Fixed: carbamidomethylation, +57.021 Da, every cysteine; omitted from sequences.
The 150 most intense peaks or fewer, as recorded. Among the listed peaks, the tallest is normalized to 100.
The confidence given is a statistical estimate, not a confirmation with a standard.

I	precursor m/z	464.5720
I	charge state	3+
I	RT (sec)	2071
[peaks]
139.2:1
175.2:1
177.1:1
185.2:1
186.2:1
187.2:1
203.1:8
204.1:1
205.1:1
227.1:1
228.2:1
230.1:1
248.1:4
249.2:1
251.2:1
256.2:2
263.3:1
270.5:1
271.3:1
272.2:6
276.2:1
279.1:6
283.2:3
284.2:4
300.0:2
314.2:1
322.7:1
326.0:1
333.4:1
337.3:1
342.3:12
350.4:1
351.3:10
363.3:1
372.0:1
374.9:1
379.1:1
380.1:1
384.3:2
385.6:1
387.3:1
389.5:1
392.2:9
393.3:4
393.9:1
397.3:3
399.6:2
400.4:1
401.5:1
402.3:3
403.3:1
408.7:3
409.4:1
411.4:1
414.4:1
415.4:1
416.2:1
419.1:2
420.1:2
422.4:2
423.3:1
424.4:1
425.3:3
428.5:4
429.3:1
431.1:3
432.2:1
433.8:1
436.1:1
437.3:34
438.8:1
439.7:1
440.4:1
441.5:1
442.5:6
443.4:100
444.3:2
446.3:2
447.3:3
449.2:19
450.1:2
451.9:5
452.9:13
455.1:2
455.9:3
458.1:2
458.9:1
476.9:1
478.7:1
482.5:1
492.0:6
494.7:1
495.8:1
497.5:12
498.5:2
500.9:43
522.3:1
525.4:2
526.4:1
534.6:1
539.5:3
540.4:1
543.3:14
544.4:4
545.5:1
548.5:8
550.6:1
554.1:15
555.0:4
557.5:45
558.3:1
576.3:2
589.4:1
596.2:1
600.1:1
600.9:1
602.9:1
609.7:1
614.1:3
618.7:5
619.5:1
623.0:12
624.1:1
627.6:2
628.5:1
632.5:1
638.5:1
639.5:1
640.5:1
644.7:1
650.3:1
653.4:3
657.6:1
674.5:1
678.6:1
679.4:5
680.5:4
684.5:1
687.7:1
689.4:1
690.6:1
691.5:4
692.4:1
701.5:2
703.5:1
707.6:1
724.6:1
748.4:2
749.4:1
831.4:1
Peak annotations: 279.1 = b2; 342.3 = y7-H2O++; 351.3 = y7++; 392.2 = b3; 425.3 = b8++; 446.3 = y4; 500.9 = y10++; 543.3 = y5; 544.4 = y5 iso1; 557.5 = y11++; 576.3 = b5; 623.0 = y12++; 691.5 = b6; 692.4 = b6 iso1; 701.5 = y7
First choice: M(ox)MIALDGTPNKGK (prob. 85%); alternatively MM(ox)IALDGTPNKGK (prob. 10%)
These differ only in where the modification sits.
Molecular formula: C58H102N16O19S2
Explained intensity: 29%
Protein: Enolase (eno, A6QF85)
Position in protein: 95-107
Protein's organism: Staphylococcus aureus
Neutral mass: 1390.694 Da

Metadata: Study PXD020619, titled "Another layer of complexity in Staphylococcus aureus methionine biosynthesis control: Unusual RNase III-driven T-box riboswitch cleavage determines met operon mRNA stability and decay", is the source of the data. Organism(s): Staphylococcus aureus subsp. aureus str. Newman. Sample details: strain: Newman; material: cells; medium: chemically defined medium without methionine; treatment: methionine addition after methionine deprivation; dose: 10 mM methionine; time: 60 min after methionine addition; method: Orbitrap Elite, label-free. Digestion enzyme: trypsin. Method used for fragmentation: CID. Fragment m/z values are accurate only to about 0.5.